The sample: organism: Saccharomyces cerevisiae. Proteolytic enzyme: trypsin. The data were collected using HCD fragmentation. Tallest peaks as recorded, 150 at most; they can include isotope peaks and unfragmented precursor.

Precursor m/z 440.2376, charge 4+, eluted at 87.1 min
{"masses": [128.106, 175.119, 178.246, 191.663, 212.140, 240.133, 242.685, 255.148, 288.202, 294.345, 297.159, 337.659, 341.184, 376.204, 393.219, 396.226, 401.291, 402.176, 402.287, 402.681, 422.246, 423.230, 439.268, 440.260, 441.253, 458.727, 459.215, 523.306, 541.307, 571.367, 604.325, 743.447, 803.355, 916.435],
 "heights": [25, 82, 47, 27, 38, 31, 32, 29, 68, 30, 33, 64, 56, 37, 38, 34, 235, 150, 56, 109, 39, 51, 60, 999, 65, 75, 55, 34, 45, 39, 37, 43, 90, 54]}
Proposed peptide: HGHDINELVGDGIILR
Reliability: probable, 90%
Formula: C76H124N24O24
Calculated mass: 1756.9220 Da
Precursor error: -0.4 ppm
Share of listed intensity explained: 33%
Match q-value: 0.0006
Order not shown by the fragments: H1-N6, G10-I13
Annotated peaks:
ion	m/z
y1	175.119
y2	288.202
b6²⁺	337.659
y3	401.291
b7²⁺	402.176
b7²⁺+i	402.681
b8²⁺	458.727
y7	743.447
b7	803.355
b8	916.435